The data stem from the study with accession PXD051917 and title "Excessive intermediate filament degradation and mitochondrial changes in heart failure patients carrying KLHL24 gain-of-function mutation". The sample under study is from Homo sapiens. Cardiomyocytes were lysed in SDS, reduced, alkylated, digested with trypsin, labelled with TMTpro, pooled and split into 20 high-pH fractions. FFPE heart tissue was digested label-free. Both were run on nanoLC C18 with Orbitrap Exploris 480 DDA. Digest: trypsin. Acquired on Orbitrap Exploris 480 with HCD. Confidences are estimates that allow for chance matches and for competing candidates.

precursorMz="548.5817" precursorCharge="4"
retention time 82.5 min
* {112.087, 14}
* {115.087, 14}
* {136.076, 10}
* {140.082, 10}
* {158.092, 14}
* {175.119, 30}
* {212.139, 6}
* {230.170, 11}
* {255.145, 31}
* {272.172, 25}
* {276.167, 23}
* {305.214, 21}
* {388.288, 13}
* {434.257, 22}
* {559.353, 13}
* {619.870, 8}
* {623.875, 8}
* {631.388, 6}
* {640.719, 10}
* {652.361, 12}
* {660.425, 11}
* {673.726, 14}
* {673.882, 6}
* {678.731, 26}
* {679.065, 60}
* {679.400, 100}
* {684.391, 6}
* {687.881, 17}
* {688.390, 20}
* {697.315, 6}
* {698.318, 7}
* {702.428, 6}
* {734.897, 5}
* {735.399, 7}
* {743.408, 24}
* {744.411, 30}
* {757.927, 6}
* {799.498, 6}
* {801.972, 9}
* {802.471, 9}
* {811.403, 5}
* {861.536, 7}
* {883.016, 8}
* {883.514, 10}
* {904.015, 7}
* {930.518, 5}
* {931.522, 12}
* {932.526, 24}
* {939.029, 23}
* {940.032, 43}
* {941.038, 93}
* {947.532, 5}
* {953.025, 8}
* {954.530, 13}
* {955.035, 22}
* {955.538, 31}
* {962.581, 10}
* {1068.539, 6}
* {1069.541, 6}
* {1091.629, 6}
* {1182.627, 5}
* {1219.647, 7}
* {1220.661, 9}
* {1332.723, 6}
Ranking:
1. [+304.2071]-ELLREETGAALK[+304.2071]PR (high)
PTMs: a TMTpro tag on the N-terminus and a TMTpro tag on K12 | Chemical formula: C84[13C]14H169N23[15N]4O28 | Calculated monoisotopic mass: 2190.2981 Da | Precursor mass error: -0.2 ppm | Bonds covered: 9 of 13 | Protein match: Collagen alpha-1(XVIII) chain (COL18A1, P39060) | Position in protein: 675-688 | Measured neutral mass: 2190.298 Da | Residues the ladder does not order: T7-A9, L11-K12
Explained peaks: 175.119: y1, 272.172: y2, 559.353: y8++, 623.875: y9++, 688.390: y10++, 434.257: b1, 660.425: b3, 652.361: b9++, 687.881: b10++, 640.719: b12+++, 158.092: y1-NH3, 255.145: y2-NH3, 757.927: y11-NH3++, 799.498: b4-NH3, 112.087: imm(R-NH3), 305.214: intact tag